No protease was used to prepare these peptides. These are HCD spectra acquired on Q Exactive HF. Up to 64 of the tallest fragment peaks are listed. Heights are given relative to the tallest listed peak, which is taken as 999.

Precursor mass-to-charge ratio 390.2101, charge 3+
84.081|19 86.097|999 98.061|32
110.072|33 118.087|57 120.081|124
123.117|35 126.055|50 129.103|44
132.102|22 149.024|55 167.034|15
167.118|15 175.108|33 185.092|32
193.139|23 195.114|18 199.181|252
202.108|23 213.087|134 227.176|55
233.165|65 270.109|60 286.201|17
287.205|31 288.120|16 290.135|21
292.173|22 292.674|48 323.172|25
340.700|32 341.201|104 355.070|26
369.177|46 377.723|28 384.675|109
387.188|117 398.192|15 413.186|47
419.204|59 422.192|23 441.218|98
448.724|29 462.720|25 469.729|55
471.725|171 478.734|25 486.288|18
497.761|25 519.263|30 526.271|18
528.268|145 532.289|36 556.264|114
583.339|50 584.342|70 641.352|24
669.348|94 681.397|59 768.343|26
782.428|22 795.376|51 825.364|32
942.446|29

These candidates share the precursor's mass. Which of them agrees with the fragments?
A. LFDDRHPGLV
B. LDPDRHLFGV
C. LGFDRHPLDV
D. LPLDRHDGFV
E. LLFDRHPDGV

E
Looking at matched b and y ions, we get 5 for A, 5 for B, 3 for C, 3 for D and 13 for E.

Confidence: very high, 99%
Peaks accounted for: L/I immonium at 86.097, H immonium at 110.072, y1 at 118.087, F immonium at 120.081, y2 at 175.108, int. PD-CO at 185.092, a2 at 199.181, int. PD at 213.087, b2 at 227.176, int. PDG at 270.109, y3 at 290.135, y4-H2O at 369.177, y4 at 387.188, y7(2+) at 398.192, int. FDR at 419.204, y8-H2O(2+) at 462.720, y8(2+) at 471.725, b8(2+) at 497.761, y9-H2O(2+) at 519.263, b9(2+) at 526.271, y9(2+) at 528.268, int. LFDR at 532.289, int. FDRH at 556.264, b6 at 782.428, y7 at 795.376, y8 at 942.446